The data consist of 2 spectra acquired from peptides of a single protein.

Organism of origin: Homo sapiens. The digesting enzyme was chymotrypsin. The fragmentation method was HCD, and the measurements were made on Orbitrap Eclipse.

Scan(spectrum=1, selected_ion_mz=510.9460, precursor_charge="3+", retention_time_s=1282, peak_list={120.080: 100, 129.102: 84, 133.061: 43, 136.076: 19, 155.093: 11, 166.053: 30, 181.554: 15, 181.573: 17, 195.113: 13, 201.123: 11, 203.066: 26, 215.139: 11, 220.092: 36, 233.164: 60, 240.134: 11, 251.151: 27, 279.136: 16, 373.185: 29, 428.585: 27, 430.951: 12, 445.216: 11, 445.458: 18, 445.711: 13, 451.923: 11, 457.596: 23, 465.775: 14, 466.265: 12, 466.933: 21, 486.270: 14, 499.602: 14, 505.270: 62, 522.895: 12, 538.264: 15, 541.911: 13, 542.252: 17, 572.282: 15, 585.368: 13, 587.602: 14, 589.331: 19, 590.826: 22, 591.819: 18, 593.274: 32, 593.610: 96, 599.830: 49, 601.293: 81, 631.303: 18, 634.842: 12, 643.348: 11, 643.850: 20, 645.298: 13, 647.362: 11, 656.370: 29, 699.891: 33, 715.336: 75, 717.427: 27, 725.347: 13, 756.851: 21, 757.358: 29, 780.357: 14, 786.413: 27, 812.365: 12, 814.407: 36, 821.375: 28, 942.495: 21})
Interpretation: RSEIDNVKKQISN - 99%
Fragment ions: [(601.293, "b5"), (715.336, "b6"), (505.270, "precursor-NH3 3+"), (599.830, "b10 2+"), (133.061, "y1"), (220.092, "y2"), (814.407, "b7"), (699.891, "b12 2+"), (373.185, "b3"), (656.370, "b11 2+"), (717.427, "y6"), (786.413, "a7"), (203.066, "y2-NH3"), (590.826, "b10-H2O 2+"), (942.495, "b8"), (589.331, "y5"), (486.270, "b4"), (465.775, "y8 2+"), (647.362, "b11-H2O 2+")]

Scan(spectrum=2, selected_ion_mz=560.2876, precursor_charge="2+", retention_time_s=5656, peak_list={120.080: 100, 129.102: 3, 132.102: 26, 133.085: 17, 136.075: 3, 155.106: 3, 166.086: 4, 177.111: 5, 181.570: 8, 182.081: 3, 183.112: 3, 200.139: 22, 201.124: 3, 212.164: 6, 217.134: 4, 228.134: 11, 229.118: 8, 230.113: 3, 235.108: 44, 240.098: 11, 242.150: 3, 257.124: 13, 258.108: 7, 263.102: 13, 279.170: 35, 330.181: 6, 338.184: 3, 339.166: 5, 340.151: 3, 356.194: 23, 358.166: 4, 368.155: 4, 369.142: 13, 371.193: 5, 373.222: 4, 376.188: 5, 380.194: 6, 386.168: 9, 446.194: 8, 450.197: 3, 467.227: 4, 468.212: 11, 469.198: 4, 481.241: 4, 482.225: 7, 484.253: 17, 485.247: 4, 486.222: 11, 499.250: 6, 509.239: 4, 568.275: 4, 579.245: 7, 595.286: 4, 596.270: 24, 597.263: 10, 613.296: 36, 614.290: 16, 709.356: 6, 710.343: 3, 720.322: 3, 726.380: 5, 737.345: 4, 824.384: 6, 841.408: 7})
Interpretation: NLQQEIDFL - 99%
Fragment ions: [(120.080, "Imm-F"), (235.108, "DF-CO internal"), (613.296, "b5"), (279.170, "y2"), (132.102, "y1"), (596.270, "b5-NH3"), (356.194, "b3"), (200.139, "a2"), (484.253, "b4"), (257.124, "QQ internal"), (263.102, "DF internal"), (486.222, "QEID internal"), (228.134, "b2"), (240.098, "QE-H2O internal"), (386.168, "QQE internal"), (229.118, "ID internal"), (841.408, "b7"), (258.108, "QE internal"), (709.356, "b6-NH3"), (824.384, "b7-NH3"), (499.250, "LQQE internal"), (726.380, "b6"), (376.188, "y3-H2O"), (339.166, "b3-NH3"), (371.193, "QEI internal"), (595.286, "b5-H2O"), (368.155, "QQE-H2O internal"), (467.227, "b4-NH3"), (338.184, "b3-H2O"), (230.113, "QE-CO internal"), (242.150, "LQ internal"), (201.124, "ID-CO internal")]

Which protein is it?
Keratin, type II cytoskeletal 1 (KRT1, P04264).

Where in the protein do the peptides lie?
NLQQEIDFL (307-315), RSEIDNVKKQISN (409-421).

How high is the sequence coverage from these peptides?
Coverage: 22 of 644 residues, 3%.